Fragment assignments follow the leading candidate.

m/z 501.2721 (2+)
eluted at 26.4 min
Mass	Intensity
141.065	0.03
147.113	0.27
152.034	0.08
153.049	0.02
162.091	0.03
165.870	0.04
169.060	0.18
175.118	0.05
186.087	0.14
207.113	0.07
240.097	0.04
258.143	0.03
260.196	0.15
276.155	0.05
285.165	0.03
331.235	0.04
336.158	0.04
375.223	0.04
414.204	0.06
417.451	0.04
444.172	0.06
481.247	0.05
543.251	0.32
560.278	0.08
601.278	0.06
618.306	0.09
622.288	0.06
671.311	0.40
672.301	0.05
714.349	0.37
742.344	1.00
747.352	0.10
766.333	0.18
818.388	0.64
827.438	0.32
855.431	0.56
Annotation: 147.113 (y1+), 260.196 (y2+), 331.235 (y3+), 285.165 (b2+), 414.204 (b3+), 543.251 (b4+), 671.311 (b5+), 336.158 (b5++), 742.344 (b6+), 855.431 (b7+), 714.349 (a6+), 827.438 (a7+)
Best match: RQEEQALK 99%
Modifications: none; Elemental formula: C41H72N14O15; Calculated mass: 1000.5302 Da; Precursor mass error: -0.5 ppm; Matched intensity: 62%; Backbone bonds with an ion: 6 of 7
Likely also present: GQAEQDVEK/2 at m/z 502.24, with 186.087 (b2+), 276.155 (y2+), 375.223 (y3+), 618.306 (y5+), 747.352 (y6+), 818.388 (y7+)

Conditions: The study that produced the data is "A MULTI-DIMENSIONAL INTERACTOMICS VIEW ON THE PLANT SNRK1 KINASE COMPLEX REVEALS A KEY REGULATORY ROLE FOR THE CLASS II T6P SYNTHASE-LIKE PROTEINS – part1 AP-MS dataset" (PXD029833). Source organism: Arabidopsis thaliana. The protease here was trypsin.